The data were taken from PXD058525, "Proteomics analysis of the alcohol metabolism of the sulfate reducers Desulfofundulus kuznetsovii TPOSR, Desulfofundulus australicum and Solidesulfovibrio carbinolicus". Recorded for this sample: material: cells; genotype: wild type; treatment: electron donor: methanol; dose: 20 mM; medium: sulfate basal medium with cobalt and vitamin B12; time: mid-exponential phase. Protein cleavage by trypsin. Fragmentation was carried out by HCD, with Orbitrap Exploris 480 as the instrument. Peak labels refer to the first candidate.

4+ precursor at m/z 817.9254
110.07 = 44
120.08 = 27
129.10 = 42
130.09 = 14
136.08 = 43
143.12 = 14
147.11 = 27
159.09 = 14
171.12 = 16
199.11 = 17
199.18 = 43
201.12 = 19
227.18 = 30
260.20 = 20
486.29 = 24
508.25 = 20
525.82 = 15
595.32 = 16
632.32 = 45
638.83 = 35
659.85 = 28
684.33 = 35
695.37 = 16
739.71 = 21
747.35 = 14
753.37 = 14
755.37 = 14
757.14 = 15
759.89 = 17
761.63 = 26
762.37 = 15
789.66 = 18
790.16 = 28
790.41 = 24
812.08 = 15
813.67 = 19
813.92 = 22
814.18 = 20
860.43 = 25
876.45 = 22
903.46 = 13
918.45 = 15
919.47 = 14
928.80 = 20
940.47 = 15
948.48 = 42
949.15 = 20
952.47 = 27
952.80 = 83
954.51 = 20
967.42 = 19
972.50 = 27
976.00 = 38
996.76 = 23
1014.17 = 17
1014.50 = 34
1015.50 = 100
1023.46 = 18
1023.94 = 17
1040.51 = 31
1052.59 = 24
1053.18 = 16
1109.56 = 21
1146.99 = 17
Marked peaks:
- immonium H, 110.07
- immonium F, 120.08
- y1-H2O, 129.10
- y1-NH3, 130.09
- y1, 147.11
- a2, 199.18
- b2, 227.18
- y2, 260.20
- y4, 486.29
- y9 2+, 525.82
- b10 2+, 595.32
- b11 2+, 659.85
- b12 2+, 695.37
- y20 3+, 739.71
- b13 2+, 759.89
- y28 4+, 789.66
- p-NH3 4+, 813.67
- p-NH3 4+ iso1, 813.92
- y17 2+, 940.47
- y18 2+, 976.00
- y19 2+, 1040.51
- b9, 1052.59
Peptide candidates: {"LLEAHEFIVHEAENGETALDAISRHPEIK": "strong"}
Calculated monoisotopic mass: 3267.6524 Da
Precursor mass error: +6.1 ppm
Intensity explained: 34%
Bond coverage: 11 of 28
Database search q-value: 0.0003
Protein: diguanylate cyclase (C3Y92_17920, A0A4V0YR94)
Protein positions: 145-173
Measured neutral mass: 3267.672 Da
Residues whose order the peaks leave open: E3-V9, N14-D20, A21-H25, P26-E27